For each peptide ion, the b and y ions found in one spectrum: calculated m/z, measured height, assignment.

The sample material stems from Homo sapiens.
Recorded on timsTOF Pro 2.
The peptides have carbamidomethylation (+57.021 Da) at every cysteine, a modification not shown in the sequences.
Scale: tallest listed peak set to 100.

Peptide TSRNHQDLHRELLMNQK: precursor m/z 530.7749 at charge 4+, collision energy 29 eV
298.6486, 75.4% <b5²⁺>; 362.6779, 67.8% <b6²⁺>; 389.2143, 73.1% <y3>; 420.1914, 24.6% <b7²⁺>; 459.2310, 50.3% <b4>; 476.7334, 93.0% <b8²⁺>; 520.2548, 31.6% <y4>; 584.8164, 40.9% <y9²⁺>; 596.2899, 96.5% <b5>; 633.3389, 77.2% <y5>;
641.3585, 66.7% <y10²⁺>; 687.8347, 18.1% <b11²⁺>; 698.8719, 47.4% <y11²⁺>; 724.3485, 45.6% <b6>; 744.3767, 69.6% <b12²⁺>; 746.4229, 48.5% <y6>; 762.9012, 46.8% <y12²⁺>; 800.9188, 100.0% <b13²⁺>; 923.4604, 60.8% <b15²⁺>

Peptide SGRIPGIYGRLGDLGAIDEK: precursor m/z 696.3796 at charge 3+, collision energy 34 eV
276.1554, 84.4% <y2>; 391.1823, 64.1% <y3>; 529.2987, 100.0% <b10²⁺>; 622.3357, 46.9% <y12²⁺>; 671.8649, 71.1% <b13²⁺>; 681.4042, 64.8% <b7>; 728.4070, 96.9% <b14²⁺>; 745.4091, 46.9% <y7>; 756.9177, 89.8% <b15²⁺>; 760.4094, 48.4% <y14²⁺>;
792.4363, 73.4% <b16²⁺>; 837.4465, 47.7% <y16²⁺>; 848.9783, 93.0% <b17²⁺>; 893.9885, 73.4% <y17²⁺>; 906.4918, 76.6% <b18²⁺>; 917.4575, 18.8% <y9>; 972.0391, 75.0% <y18²⁺>; 1030.5415, 64.1% <y10>

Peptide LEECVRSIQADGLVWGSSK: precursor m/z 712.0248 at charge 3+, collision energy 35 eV
234.1448, 9.8% <y2>; 243.1339, 15.1% <b2>; 321.1768, 18.7% <y3>; 332.1767, 19.9% <y6²⁺>; 372.1765, 30.5% <b3>; 378.1983, 8.7% <y4>; 437.7080, 22.0% <b7²⁺>; 474.7429, 5.5% <y9²⁺>; 494.2500, 20.8% <b8²⁺>; 510.2614, 23.6% <y10²⁺>;
532.2072, 13.9% <b4>; 558.2793, 23.4% <b9²⁺>; 564.2776, 100.0% <y5>; 574.2908, 23.6% <y11²⁺>; 593.7979, 13.9% <b10²⁺>; 631.2756, 12.1% <b5>; 651.3113, 34.1% <b11²⁺>; 663.3461, 62.0% <y6>; 679.8221, 40.3% <b12²⁺>; 736.3641, 19.7% <b13²⁺>;
752.3994, 48.5% <y14²⁺>; 776.4301, 23.6% <y7>; 785.8983, 22.4% <b14²⁺>; 787.3767, 14.0% <b6>; 801.9335, 23.4% <y15²⁺>; 833.4516, 51.2% <y8>; 874.4088, 22.9% <b7>; 878.9380, 13.7% <b15²⁺>; 881.9489, 41.7% <y16²⁺>; 907.4487, 16.0% <b16²⁺>;
946.4702, 93.8% <y17²⁺>; 948.4785, 34.1% <y9>; 950.9647, 1.6% <b17²⁺>; 987.4928, 37.6% <b8>; 994.4807, 17.9% <b18²⁺>; 1010.9915, 59.0% <y18²⁺>; 1019.5156, 55.2% <y10>; 1115.5514, 24.2% <b9>; 1147.5742, 18.7% <y11>; 1186.5885, 8.3% <b10>;
1301.6155, 14.4% <b11>; 1347.6903, 10.1% <y13>; 1358.6368, 17.8% <b12>; 1471.7209, 18.8% <b13>

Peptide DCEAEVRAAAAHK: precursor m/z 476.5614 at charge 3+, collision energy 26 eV
276.0649, 28.1% <b2>; 284.1717, 25.5% <y2>; 355.2088, 22.8% <y3>; 405.1075, 19.4% <b3>; 412.2485, 45.6% <y8²⁺>; 476.1446, 25.9% <b4>; 476.7698, 100.0% <y9²⁺>; 512.2883, 86.7% <y10²⁺>; 537.2377, 30.8% <b10²⁺>; 568.3202, 29.7% <y6>;
576.8096, 49.0% <y11²⁺>; 641.2856, 8.4% <b12²⁺>; 656.8250, 49.0% <y12²⁺>; 724.4213, 31.9% <y7>; 1144.5051, 32.7% <b11>

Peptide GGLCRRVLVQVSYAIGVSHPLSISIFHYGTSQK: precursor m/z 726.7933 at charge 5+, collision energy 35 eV
275.1714, 9.8% <y2>; 342.1716, 28.4% <y6²⁺>; 362.2034, 19.0% <y3>; 410.7010, 54.8% <y7²⁺>; 484.2352, 20.7% <y8²⁺>; 506.2977, 29.5% <b9²⁺>; 520.2726, 60.5% <y5>; 540.7773, 31.9% <y9²⁺>; 570.3270, 29.5% <b10²⁺>; 584.2933, 23.4% <y10²⁺>;
619.8611, 33.0% <b11²⁺>; 640.8353, 20.5% <y11²⁺>; 663.3771, 31.7% <b12²⁺>; 683.3359, 68.4% <y6>; 684.3513, 48.2% <y12²⁺>; 700.3671, 10.0% <b6>; 740.8934, 10.5% <y13²⁺>; 744.9088, 4.8% <b13²⁺>; 780.4274, 25.8% <b14²⁺>; 789.4197, 100.0% <y14²⁺>;
799.4355, 5.2% <b7>; 820.3948, 5.0% <y7>; 836.9694, 19.2% <b15²⁺>; 857.9492, 26.6% <y15²⁺>; 865.4802, 24.9% <b16²⁺>; 901.4652, 24.7% <y16²⁺>; 915.0143, 21.0% <b17²⁺>; 958.5304, 38.6% <b18²⁺>; 967.4632, 15.9% <y8>; 979.5101, 13.8% <y18²⁺>;
1027.0598, 36.9% <b19²⁺>; 1036.0522, 16.6% <y19²⁺>; 1071.5708, 26.2% <y20²⁺>; 1080.5472, 19.0% <y9>; 1139.6466, 12.4% <b10>; 1167.5793, 10.0% <y10>; 1196.6184, 2.4% <y22²⁺>; 1280.6633, 9.4% <y11>; 1367.6954, 13.1% <y12>; 1543.8429, 5.7% <y28²⁺>;
1577.8323, 5.2% <y14>